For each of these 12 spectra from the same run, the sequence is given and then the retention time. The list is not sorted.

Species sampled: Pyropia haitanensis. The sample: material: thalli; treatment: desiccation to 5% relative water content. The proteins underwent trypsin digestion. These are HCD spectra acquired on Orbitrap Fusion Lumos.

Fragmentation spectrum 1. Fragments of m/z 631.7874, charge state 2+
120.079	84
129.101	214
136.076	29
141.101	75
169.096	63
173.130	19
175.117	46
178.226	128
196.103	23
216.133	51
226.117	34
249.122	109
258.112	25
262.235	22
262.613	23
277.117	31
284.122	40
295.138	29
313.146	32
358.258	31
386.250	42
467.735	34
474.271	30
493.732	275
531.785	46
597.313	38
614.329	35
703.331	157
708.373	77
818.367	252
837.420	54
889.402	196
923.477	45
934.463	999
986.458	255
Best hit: FEPADGGDAVER
Match confidence: 0.99
Labelled peaks: 120.08 F immonium, 175.12 y(1), 249.12 a(2), 277.12 b(2), 284.12 internal PAD, 474.27 y(4), 493.73 y(10)++, 703.33 y(7), 818.37 y(8), 889.40 y(9), 986.46 y(10)
Elution time: 14.1 minutes

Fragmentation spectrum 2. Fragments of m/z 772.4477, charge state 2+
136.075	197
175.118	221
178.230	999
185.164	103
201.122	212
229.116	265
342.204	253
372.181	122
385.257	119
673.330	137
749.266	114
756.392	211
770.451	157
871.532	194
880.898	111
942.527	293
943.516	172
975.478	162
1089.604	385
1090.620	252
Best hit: DILLFATGSGIAPIR
Match confidence: 0.99
Labelled peaks: 175.12 y(1), 201.12 a(2), 229.12 b(2), 342.20 b(3), 385.26 y(3), 770.45 y(8), 942.53 y(10), 1089.60 y(11)
Elution time: 57.5 minutes

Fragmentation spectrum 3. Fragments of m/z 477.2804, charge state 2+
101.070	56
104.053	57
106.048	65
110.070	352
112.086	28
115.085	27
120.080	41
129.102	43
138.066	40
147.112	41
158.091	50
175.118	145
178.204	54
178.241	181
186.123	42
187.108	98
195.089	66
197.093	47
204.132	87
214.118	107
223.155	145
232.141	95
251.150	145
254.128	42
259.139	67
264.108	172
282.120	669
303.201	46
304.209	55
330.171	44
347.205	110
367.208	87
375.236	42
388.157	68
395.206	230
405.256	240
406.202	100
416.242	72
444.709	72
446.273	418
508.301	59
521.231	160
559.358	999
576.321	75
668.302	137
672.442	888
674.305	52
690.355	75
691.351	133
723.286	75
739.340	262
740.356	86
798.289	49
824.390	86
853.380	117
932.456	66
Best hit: SGHLIVATR
Match confidence: 0.99
Labelled peaks: 110.07 H immonium, 112.09 R-NH3 immonium, 158.09 y(1)-NH3, 175.12 y(1), 195.09 internal GH, 223.16 internal HL-CO, 251.15 internal HL, 254.13 a(3), 259.14 y(2)-NH3, 264.11 b(3)-H2O, 282.12 b(3), 347.21 y(3), 367.21 a(4), 395.21 b(4), 405.26 y(7)++, 446.27 y(4), 559.36 y(5), 672.44 y(6)
Elution time: 10.7 minutes

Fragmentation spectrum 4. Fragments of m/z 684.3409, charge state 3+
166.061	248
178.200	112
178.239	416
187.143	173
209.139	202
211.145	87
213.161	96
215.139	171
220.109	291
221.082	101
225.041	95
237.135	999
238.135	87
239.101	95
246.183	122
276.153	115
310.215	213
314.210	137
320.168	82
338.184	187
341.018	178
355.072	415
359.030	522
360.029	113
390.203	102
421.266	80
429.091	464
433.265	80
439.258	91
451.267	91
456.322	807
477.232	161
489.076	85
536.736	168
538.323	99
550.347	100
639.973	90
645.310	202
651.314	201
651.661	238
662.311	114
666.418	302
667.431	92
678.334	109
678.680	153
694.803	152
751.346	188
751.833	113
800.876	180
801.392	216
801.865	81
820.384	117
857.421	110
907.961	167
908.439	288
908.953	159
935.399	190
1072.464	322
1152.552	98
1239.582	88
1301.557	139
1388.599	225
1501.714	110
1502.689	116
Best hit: VHTIVISTQHDDEVSNEK
Match confidence: 0.99
Labelled peaks: 209.14 a(2), 237.14 b(2), 276.15 y(2), 314.21 internal TIV, 320.17 b(3)-H2O, 338.18 b(3), 390.20 y(3), 451.27 b(4), 477.23 y(4), 536.74 y(9)++, 678.33 p-H2O+++, 694.80 y(12)++, 751.35 y(13)++, 800.88 y(14)++, 820.38 y(7), 857.42 y(15)++, 935.40 y(8), 1072.46 y(9), 1301.56 y(11), 1388.60 y(12)
Elution time: 14.3 minutes

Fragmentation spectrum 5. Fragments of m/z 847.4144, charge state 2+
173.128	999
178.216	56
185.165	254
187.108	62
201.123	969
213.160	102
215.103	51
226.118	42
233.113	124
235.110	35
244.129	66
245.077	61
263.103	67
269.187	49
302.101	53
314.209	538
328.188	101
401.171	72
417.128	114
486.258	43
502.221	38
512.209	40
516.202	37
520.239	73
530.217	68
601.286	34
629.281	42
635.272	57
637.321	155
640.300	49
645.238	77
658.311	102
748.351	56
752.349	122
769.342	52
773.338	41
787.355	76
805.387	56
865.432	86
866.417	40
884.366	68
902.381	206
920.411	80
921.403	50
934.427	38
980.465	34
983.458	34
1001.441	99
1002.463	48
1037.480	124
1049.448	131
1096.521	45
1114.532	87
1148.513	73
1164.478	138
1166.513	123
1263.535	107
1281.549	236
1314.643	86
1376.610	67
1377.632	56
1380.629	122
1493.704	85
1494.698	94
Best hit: TVLVDEGDLDKEFDV
Match confidence: 0.99
Labelled peaks: 173.13 a(2), 185.17 internal VL-CO, 201.12 b(2), 213.16 internal VL, 215.10 y(2)-H2O, 233.11 y(2), 235.11 internal FD-CO, 244.13 internal DK, 245.08 internal DE, 263.10 internal FD, 302.10 internal DEG, 314.21 b(3), 328.19 internal LVD, 401.17 internal VDEG, 417.13 internal DEGD, 486.26 internal LDKE, 520.24 internal DKEF, 637.32 y(5), 752.35 y(6), 865.43 y(7), 980.47 y(8), 1037.48 y(9), 1148.51 y(10)-H2O, 1166.51 y(10), 1263.54 y(11)-H2O, 1281.55 y(11), 1314.64 b(12), 1380.63 y(12), 1493.70 y(13), 1494.70 y(13) isotope
Elution time: 50.6 minutes

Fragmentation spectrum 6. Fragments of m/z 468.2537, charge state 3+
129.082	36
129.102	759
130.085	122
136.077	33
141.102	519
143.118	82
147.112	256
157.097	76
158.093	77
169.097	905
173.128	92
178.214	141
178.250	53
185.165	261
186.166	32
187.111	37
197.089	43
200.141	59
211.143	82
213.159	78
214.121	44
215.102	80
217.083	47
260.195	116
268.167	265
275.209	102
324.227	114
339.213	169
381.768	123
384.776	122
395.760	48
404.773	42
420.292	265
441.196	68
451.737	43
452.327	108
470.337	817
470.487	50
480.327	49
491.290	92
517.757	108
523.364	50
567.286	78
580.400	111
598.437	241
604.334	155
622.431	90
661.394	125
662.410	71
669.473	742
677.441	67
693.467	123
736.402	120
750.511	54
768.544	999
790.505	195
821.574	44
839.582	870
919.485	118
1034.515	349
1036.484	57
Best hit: GVLVDEEGITDKK
Match confidence: 0.99
Labelled peaks: 129.10 a(2), 130.09 y(1)-NH3, 147.11 y(1), 157.10 b(2), 187.11 y(3)-NH3++, 275.21 y(2), 451.74 y(8)-NH3++, 491.29 y(4), 517.76 y(9)++, 567.29 y(10)++, 661.39 y(6), 919.49 y(8), 1034.52 y(9)
Elution time: 20.3 minutes

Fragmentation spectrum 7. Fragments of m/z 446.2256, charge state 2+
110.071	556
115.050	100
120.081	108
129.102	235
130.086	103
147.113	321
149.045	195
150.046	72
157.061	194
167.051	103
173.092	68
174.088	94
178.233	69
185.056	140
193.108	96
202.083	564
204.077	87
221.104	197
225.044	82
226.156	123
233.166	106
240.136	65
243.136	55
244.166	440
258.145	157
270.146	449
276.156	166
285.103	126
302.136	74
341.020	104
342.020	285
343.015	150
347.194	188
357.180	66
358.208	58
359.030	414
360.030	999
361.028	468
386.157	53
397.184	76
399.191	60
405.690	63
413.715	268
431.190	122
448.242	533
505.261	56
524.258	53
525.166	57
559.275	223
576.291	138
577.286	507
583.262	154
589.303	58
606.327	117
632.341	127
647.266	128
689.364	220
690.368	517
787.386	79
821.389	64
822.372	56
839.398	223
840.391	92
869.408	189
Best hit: SNIETAEK
Match confidence: 0.99
Labelled peaks: 129.10 y(1)-H2O, 130.09 y(1)-NH3, 147.11 y(1), 174.09 a(2), 185.06 b(2)-NH3, 202.08 b(2), 258.15 y(2)-H2O, 276.16 y(2), 302.14 internal ETA, 347.19 y(3), 357.18 internal NIE, 448.24 y(4), 559.28 y(5)-H2O, 577.29 y(5), 690.37 y(6), 787.39 y(7)-NH3
Elution time: 7.6 minutes

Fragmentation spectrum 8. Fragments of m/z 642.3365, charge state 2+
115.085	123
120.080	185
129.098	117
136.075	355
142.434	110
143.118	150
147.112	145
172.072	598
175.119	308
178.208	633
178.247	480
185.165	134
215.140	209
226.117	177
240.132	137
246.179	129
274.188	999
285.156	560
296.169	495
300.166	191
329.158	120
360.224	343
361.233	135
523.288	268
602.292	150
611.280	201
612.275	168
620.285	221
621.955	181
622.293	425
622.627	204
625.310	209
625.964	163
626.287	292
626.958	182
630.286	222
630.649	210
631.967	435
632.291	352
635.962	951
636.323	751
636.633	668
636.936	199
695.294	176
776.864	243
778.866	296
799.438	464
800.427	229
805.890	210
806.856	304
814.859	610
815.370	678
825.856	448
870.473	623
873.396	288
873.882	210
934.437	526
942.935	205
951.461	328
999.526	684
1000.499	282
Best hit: NGLEAYLYNVK
Match confidence: 0.99
Labelled peaks: 136.08 Y immonium, 147.11 y(1), 172.07 b(2), 246.18 y(2), 285.16 b(3), 360.22 y(3), 523.29 y(4), 630.29 b(6)-H2O, 799.44 y(6), 870.47 y(7)
Elution time: 43.3 minutes

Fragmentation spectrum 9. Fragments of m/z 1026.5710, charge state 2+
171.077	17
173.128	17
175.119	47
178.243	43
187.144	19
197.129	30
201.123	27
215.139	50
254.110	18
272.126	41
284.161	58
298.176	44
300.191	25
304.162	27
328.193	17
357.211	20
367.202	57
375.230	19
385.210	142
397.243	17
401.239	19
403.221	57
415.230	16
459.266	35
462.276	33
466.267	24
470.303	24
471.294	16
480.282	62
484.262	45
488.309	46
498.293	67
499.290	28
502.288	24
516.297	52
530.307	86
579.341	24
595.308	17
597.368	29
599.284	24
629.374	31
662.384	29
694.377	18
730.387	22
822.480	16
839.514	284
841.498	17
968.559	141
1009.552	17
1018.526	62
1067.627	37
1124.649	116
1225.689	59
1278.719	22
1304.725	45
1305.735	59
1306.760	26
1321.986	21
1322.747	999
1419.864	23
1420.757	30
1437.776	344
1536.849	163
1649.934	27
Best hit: LTTSLVDPTGVEPLVAGQVR
Match confidence: 0.99
Labelled peaks: 173.13 internal SL-CO, 175.12 y(1), 187.14 a(2), 197.13 b(2)-H2O, 201.12 internal SL, 215.14 b(2), 298.18 b(3)-H2O, 300.19 internal SLV, 385.21 b(4)-H2O, 401.24 internal TSLV, 403.22 b(4), 459.27 y(4), 488.31 a(5), 498.29 b(5)-H2O, 516.30 b(5), 530.31 y(5), 597.37 b(6)-H2O, 629.37 y(6), 822.48 y(8)-NH3, 839.51 y(8), 968.56 y(9), 1067.63 y(10), 1124.65 y(11), 1225.69 y(12), 1304.73 y(13)-H2O, 1305.74 y(13)-NH3, 1322.75 y(13), 1420.76 y(14)-NH3, 1437.78 y(14), 1536.85 y(15), 1649.93 y(16)
Elution time: 49.9 minutes

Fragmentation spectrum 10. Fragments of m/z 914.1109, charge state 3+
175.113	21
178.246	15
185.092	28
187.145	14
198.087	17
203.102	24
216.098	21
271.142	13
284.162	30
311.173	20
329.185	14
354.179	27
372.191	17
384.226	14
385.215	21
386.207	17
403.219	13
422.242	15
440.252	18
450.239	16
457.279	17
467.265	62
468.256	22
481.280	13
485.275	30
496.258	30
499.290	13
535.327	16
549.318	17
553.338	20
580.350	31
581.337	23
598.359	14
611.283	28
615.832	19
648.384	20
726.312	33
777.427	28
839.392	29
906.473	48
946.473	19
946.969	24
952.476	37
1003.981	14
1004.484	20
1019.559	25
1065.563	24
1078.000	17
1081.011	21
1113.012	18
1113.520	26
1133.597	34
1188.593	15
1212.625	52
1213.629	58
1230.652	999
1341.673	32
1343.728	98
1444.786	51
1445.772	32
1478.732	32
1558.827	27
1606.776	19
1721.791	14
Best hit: TTVTLAM[Oxidation]DGVEGAHEFLLIDDFSSR
Match confidence: 0.99
Labelled peaks: 185.09 b(2)-H2O, 203.10 b(2), 284.16 b(3)-H2O, 385.22 b(4)-H2O, 403.22 b(4), 496.26 y(4), 611.28 y(5), 726.31 y(6), 839.39 y(7), 946.47 y(17)++, 946.97 y(17)++ isotope, 952.48 y(8), 1003.98 y(18)++, 1004.48 y(18)++ isotope, 1065.56 y(9), 1081.01 y(20)-CH4SO++, 1113.01 y(20)++, 1113.52 y(20)++ isotope, 1212.63 y(10), 1213.63 y(10) isotope, 1341.67 y(11), 1478.73 y(12), 1606.78 y(14)
Probably co-isolated: IGVNTLPNIEEVNIFR [z=2] - 384.23 b(4), 485.28 b(5), 549.32 y(4), 598.36 b(6), 648.38 y(5), 777.43 y(6), 906.47 y(7), 1019.56 y(8), 1133.60 y(9), 1230.65 y(10), 1343.73 y(11), 1444.79 y(12), 1558.83 y(13)
Elution time: 57.0 minutes

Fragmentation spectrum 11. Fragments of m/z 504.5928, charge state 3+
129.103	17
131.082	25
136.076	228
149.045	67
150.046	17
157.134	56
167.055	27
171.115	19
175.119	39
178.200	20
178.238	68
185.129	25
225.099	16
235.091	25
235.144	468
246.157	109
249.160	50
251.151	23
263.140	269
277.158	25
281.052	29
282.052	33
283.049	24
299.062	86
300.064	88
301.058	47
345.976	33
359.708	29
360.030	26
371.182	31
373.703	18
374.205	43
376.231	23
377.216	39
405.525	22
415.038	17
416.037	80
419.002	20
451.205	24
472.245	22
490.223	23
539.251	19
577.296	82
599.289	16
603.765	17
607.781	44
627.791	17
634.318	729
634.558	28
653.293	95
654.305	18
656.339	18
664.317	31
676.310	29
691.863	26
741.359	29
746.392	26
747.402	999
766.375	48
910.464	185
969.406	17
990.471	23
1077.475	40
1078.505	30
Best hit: ALLHSSHLYEDAR
Match confidence: 0.99
Labelled peaks: 136.08 Y immonium, 157.13 a(2), 175.12 y(1), 185.13 b(2), 246.16 y(2), 373.70 b(7)++, 405.53 y(10)+++, 490.22 y(4), 539.25 y(9)++, 607.78 y(10)++, 653.29 y(5), 664.32 y(11)++, 746.39 b(7), 766.38 y(6), 990.47 y(8), 1077.48 y(9)
Probably co-isolated: VYLGAETTR [z=2] - 263.14 b(2), 377.22 y(3), 577.30 y(5), 634.32 y(6), 747.40 y(7), 910.46 y(8)
Elution time: 15.4 minutes

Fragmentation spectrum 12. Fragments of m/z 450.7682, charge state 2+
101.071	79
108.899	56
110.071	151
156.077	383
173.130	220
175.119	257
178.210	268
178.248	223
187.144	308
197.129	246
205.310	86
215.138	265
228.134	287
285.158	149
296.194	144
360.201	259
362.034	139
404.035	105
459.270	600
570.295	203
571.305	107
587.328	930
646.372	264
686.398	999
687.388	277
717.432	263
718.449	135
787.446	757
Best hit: ITVQVANR
Match confidence: 0.99
Labelled peaks: 101.07 Q immonium, 175.12 y(1), 187.14 a(2), 197.13 b(2)-H2O, 215.14 b(2), 228.13 internal VQ, 285.16 internal VAN, 360.20 y(3), 459.27 y(4), 587.33 y(5), 686.40 y(6), 787.45 y(7)
Elution time: 13.6 minutes